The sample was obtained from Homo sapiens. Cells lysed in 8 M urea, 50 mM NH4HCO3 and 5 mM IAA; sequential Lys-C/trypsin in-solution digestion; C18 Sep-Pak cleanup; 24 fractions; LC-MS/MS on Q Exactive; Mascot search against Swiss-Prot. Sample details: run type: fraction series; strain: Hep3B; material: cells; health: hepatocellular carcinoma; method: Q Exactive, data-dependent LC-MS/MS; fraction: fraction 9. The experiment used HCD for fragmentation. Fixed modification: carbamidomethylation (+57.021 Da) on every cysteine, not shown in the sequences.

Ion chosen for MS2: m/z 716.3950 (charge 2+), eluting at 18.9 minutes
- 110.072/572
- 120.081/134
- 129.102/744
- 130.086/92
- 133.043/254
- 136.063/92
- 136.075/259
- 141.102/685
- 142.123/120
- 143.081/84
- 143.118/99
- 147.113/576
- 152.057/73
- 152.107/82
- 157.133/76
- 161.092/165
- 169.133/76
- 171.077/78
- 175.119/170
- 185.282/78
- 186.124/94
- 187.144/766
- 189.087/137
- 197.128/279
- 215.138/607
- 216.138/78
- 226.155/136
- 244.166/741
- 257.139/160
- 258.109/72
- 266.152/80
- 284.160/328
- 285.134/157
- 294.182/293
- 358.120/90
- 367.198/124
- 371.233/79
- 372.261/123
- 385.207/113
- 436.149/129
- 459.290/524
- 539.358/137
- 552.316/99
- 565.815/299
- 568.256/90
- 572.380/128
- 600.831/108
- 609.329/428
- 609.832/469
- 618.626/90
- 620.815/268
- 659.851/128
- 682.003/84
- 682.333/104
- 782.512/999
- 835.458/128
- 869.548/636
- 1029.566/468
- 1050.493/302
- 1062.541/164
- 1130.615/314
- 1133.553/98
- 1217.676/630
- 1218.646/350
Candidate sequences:
* LTSTCSPIISKPK	99%
Calculated mass: 1430.7803 Da | Error: -3.4 ppm | Explained intensity: 65% | Backbone bonds with an ion: 11 of 12
Interpreted peaks: 129.102 (y1-H2O), 130.086 (y1-NH3), 133.043 (immonium C(cam)), 147.113 (y1), 161.092 (internal-TS-CO), 171.077 (internal-TS-H2O), 187.144 (a2), 189.087 (internal-TS), 197.128 (b2-H2O), 215.138 (b2), 226.155 (y2-H2O), 244.166 (y2), 284.160 (b3-H2O), 372.261 (y3), 385.207 (b4-H2O), 436.149 (internal-STCS), 459.290 (y4), 539.358 (internal-PIISK), 565.815 (y10^2), 572.380 (y5), 609.329 (y11^2), 609.832 (y11^2 M+1), 659.851 (y12^2), 782.512 (y7), 869.548 (y8), 1029.566 (y9), 1130.615 (y10), 1217.676 (y11)